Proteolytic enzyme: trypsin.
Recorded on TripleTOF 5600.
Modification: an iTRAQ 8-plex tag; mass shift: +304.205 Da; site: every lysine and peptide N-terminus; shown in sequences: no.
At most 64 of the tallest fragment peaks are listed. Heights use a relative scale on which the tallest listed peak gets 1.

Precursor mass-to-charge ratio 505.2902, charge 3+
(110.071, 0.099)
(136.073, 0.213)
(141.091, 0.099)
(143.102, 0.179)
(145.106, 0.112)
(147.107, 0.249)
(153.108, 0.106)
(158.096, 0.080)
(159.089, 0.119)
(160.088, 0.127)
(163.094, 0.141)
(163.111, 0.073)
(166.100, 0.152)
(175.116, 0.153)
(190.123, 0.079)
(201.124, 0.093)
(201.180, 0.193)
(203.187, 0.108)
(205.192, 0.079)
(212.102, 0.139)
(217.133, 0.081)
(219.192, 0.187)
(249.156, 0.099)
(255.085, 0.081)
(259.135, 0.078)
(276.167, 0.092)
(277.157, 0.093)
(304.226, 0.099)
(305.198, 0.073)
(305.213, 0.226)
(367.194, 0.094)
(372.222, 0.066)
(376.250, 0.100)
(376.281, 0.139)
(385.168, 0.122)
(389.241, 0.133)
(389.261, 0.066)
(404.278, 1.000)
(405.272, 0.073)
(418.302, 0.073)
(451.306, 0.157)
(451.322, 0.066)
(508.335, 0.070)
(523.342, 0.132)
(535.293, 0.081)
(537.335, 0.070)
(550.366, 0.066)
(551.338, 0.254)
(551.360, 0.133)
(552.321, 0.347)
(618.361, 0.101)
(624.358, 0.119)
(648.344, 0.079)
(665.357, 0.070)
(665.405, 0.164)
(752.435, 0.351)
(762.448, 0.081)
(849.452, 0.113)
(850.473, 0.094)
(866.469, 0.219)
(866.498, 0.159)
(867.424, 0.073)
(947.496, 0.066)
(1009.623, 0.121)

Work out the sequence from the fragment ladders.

The precursor has m/z 505.2902 and charge 3+, which gives a neutral mass of 1512.849 Da.

For the y series, read from the C-terminus and start from water plus a proton (19.018):
y1 175.116: +156.098 = R
y2 276.167: +101.051 = T
y4 552.321: +276.154 = a gap (could be L/I + Y, in either order)
y5 665.405: +113.084 = L/I
y6 752.435: +87.030 = S
y7 866.469: +114.034 = N
From the final y ion to the full peptide (MH+): 647.39 = a stretch of undetermined residues

b series, read from the N-terminus, beginning at a proton (1.007):
b1 404.278: +403.271 = V with the terminal +304.21
b2 551.360: +147.082 = F
b4 762.448: +211.088 = a gap (could be N + P, in either order)

From b 551.360, y 866.469 and the neutral mass: 97.03 = P

What the steps support is VFPNSL(276.154 Da)TR; they leave the rest open. Each L may be isoleucine.

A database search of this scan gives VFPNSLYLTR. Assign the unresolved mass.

YL weighs 276.147, for the gap of 276.154.
Its calculated mass is 1512.861 Da, and the precursor gives 1512.849.

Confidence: 99%
Peak assignments: 136.073 imm. Y, 175.116 y1, 259.135 y2-NH3, 276.167 y2, 305.213 intact tag, 372.222 y3-NH3, 376.281 a1, 404.278 b1, 535.293 y4-NH3, 551.360 b2, 552.321 y4, 665.405 y5, 752.435 y6, 762.448 b4, 849.452 y7-NH3, 866.469 y7